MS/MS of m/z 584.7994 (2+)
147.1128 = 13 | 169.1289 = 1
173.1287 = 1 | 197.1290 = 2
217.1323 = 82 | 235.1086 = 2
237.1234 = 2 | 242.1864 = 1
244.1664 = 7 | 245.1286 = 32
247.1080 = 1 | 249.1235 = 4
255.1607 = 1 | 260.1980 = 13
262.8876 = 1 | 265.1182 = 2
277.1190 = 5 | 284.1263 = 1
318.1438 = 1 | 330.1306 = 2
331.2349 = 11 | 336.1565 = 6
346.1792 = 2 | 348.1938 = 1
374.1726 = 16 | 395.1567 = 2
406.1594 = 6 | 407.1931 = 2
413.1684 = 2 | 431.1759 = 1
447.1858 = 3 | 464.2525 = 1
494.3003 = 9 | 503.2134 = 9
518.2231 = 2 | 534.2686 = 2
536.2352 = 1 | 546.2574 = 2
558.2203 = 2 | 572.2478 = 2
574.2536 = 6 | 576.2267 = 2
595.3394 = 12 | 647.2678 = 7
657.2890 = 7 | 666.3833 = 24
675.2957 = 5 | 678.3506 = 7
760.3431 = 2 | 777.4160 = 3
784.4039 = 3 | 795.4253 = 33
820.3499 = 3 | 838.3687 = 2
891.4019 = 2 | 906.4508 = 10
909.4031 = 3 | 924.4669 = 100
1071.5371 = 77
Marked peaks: 147.1128 [y1 +K], 260.1980 [y2 +L], 331.2349 [y3 +A], 494.3003 [y4 +Y], 595.3394 [y5 +T], 666.3833 [y6 +A], 795.4253 [y7 +E], 924.4669 [y8 +E], 1071.5371 [y9 +F], 245.1286 [b2 +PF], 374.1726 [b3 +E], 503.2134 [b4 +E], 574.2536 [b5 +A], 675.2957 [b6 +T], 838.3687 [b7 +Y], 909.4031 [b8 +A], 242.1864 [y2-H2O], 777.4160 [y7-H2O], 906.4508 [y8-H2O], 657.2890 [b6-H2O], 820.3499 [b7-H2O], 891.4019 [b8-H2O], 217.1323 [a2], 346.1792 [a3], 546.2574 [a5], 235.1086 [internal YA], 237.1234 [internal TY-CO], 247.1080 [internal TY-H2O], 249.1235 [internal FE-CO], 265.1182 [internal TY], 277.1190 [internal FE], 318.1438 [internal ATY-H2O], 330.1306 [internal EEA], 336.1565 [internal ATY], 348.1938 [internal YAL], 406.1594 [internal FEE], 407.1931 [internal ATYA], 431.1759 [internal EEAT]
Ranking: {"PFEEATYALK": 0.99}
Modified residues: none
Chemical formula: C55H81N11O17
Precursor error: +2.6 ppm
Protein match: Peptidyl-prolyl cis-trans isomerase Pin1 (PIN1, Q9SL42)
Position in protein: 89-98
Taxon: Arabidopsis thaliana
Precursor neutral mass: 1167.584 Da

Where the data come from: The material is from Arabidopsis thaliana. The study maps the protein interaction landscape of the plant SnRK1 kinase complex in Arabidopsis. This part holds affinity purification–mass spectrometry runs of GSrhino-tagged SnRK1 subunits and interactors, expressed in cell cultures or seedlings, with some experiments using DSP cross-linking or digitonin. The peptides result from digestion with trypsin.